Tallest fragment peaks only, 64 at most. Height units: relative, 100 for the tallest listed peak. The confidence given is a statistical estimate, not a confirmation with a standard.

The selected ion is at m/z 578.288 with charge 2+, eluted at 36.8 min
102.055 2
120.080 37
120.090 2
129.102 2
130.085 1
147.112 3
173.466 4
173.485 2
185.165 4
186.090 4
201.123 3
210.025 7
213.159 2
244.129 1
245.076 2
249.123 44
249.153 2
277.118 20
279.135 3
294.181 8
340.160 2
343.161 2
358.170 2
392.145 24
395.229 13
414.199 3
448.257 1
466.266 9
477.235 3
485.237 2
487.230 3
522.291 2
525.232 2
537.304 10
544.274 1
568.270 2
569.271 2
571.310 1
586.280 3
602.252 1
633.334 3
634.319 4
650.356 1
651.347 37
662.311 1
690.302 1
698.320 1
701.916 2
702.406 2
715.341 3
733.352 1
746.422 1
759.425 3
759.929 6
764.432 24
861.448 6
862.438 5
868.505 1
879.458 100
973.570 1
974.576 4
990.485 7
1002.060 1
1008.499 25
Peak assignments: {"147.112": "y1 +K", "294.181": "y2 +F", "395.229": "y3 +T", "466.266": "y4 +A", "537.304": "y5 +A", "651.347": "y6 +N", "764.432": "y7 +I", "879.458": "y8 +D", "1008.499": "y9 +E", "277.118": "b2 +FE", "392.145": "b3 +D", "129.102": "y1-H2O", "130.085": "y1-NH3", "448.257": "y4-H2O", "633.334": "y6-H2O", "634.319": "y6-NH3", "746.422": "y7-H2O", "861.448": "y8-H2O", "862.438": "y8-NH3", "990.485": "y9-H2O", "249.123": "a2", "244.129": "internal AAT", "245.076": "internal ED", "343.161": "internal DIN", "358.170": "internal NAAT", "414.199": "internal DINA", "102.055": "imm E", "120.080": "imm F"}
Plausible peptides:
  FEDINAATFK (99%)
Molecular formula: C53H78N12O17
Theoretical neutral mass: 1154.5608 Da
Intensity explained: 82%
Bonds covered: 9 of 9
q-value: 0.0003

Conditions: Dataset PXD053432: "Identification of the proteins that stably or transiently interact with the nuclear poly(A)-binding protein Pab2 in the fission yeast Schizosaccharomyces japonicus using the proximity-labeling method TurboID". The sample under study is from Schizosaccharomyces japonicus. Cells lysed in RIPA buffer; biotinylated proteins captured on streptavidin beads, trypsin-digested, desalted on SOLAµ plates; label-free nanoLC-MS/MS (Easy-nLC 1200, 60-min C18 gradient) on Orbitrap Fusion; MaxQuant search. Experimental condition: material: vegetative cells; genotype: Pab2-TurboID fusion; treatment: bait: Pab2-TurboID proximity labeling; extract: streptavidin enrichment of biotinylated proteins. Protein digestion was performed with trypsin. Spectra from Orbitrap Fusion, fragmentation method HCD.